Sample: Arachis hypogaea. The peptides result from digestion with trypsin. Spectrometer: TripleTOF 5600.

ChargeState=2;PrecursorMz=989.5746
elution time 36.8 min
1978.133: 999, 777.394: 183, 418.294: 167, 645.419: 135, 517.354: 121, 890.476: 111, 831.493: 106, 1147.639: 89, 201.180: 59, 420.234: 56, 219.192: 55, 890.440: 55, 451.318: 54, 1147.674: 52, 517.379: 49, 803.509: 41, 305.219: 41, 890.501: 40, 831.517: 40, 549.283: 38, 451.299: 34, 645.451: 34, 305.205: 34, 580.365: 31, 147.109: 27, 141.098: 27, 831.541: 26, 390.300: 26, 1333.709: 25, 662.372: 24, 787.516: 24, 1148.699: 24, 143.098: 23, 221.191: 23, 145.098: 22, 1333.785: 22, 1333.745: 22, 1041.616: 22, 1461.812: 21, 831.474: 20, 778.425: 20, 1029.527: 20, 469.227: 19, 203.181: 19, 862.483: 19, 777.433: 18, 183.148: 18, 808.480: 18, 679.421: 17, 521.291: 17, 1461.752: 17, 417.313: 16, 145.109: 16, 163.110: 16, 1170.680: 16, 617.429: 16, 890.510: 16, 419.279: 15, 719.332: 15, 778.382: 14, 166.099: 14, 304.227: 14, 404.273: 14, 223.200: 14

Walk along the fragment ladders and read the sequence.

The precursor, m/z 989.5746 with charge state 2+, has neutral mass 1977.135 Da.

y-ion series, C-terminus onward, starting at 19.018 (water plus a proton):
y1 451.318: +432.300 = K(+304.21)
y2 580.365: +129.047 = E
y3 679.421: +99.056 = V
y4 808.480: +129.059 = E
y ion 1333.745: +525.265 = residues not identified by this step
y ion 1461.812: +128.067 = Q
Step from the final y ion to the whole peptide (MH+): 516.33 = residues not identified by this step

We read the b series from the N-terminus, starting from a proton (1.007):
b1 418.294: +417.287 = L/I with the terminal +304.21
b3 645.419: +227.125 = a gap that could be A + R, or L/I + N, or Q + V
b4 831.493: +186.074 = W
b ion 1170.680: +339.187 = residues not identified by this step

Joining the ladders at b 418.294 and y 1461.812: 99.04 = V

Partial sequence: [+304.2054]-LVQW<gap 339.187>EVEK[+304.2054]. I and L are not distinguished.

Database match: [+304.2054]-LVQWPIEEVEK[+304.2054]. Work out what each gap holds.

- PIE: calculated 339.179, observed 339.187
Total: 1977.140 Da calculated, 1977.135 Da from the precursor.

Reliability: 99%
Peak identities: a1 (390.30); b1 (418.29); y1 (451.32); int PIEE (469.23); y2 (580.37); a3 (617.43); b3 (645.42); y3 (679.42); a4 (803.51); y4 (808.48); b4 (831.49); y7 (1147.64); b7 (1170.68); y8 (1333.75); y9 (1461.81); p (1978.13)